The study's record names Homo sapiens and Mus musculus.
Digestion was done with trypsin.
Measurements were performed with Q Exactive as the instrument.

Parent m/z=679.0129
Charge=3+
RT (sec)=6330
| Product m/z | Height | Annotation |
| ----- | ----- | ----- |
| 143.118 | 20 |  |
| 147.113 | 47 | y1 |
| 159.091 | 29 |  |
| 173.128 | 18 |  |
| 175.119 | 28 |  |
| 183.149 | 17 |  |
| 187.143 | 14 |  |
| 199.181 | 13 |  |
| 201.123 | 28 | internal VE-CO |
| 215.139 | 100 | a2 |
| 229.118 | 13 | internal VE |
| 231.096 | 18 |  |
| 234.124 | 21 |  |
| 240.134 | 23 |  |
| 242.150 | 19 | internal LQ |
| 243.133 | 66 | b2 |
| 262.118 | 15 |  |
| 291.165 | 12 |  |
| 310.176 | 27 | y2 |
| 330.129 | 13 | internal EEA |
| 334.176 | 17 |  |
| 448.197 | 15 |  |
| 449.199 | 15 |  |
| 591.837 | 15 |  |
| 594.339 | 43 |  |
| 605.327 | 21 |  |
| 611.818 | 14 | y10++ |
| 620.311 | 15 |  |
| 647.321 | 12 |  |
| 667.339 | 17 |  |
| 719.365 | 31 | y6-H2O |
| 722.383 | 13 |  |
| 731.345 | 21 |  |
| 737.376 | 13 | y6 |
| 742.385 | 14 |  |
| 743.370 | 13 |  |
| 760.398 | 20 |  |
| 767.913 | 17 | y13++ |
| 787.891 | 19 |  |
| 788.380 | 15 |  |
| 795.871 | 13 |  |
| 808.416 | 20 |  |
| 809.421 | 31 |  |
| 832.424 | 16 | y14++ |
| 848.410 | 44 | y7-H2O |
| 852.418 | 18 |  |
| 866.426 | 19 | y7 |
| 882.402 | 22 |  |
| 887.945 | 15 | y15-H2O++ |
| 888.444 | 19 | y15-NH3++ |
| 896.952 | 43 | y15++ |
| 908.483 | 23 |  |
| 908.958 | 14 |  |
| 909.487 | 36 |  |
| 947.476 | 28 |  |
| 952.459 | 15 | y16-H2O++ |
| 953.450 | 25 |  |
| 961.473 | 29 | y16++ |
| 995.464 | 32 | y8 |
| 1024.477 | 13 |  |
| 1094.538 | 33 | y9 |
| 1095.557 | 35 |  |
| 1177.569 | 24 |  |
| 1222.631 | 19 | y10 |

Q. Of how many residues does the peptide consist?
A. The peptide is 17 residues long.

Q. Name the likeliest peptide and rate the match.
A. LEEEALQKVEEANELYK
Estimated probability: 0.99
Competing matches: none
Probably mixed in: QKGADFLVTEVENGGSLGSK, 3+, precursor 679.35. Ions: 291.165 [y3], 605.327 [y7], 760.398 [b7], 947.476 [y10], 1177.569 [y12]